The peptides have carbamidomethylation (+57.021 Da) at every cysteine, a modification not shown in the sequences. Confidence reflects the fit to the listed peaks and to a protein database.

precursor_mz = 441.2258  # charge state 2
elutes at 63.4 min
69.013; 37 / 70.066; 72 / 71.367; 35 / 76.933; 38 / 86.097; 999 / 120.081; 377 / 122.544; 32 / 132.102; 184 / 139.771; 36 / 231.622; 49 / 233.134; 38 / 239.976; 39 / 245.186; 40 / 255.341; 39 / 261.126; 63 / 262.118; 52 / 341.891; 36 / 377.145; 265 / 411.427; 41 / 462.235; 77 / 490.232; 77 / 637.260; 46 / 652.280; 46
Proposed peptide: FNDIM(+15.99)LL
ID confidence: 99%
Chemical formula: C40H64N8O12S
Theoretical neutral mass: 880.4364 Da
Error: +0.7 ppm
Backbone bonds with an ion: 5 of 6
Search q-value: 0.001
Neutral mass: 880.437 Da
Fragment annotation:
imm(L/I): 86.097
imm(F): 120.081
y1: 132.102
int(IM(+15.99)-CO): 233.134
y2: 245.186
int(IM(+15.99)): 261.126
b2: 262.118
b3: 377.145
a4: 462.235
b4: 490.232
b5: 637.260

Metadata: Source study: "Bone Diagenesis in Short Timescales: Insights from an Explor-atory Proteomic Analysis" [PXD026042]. Material from Rattus rattus was analysed. Sample conditions: material: limb bone; extract: acid-insoluble guanidine hydrochloride extract. Protein digestion was performed with trypsin. Data were collected on Q Exactive HF.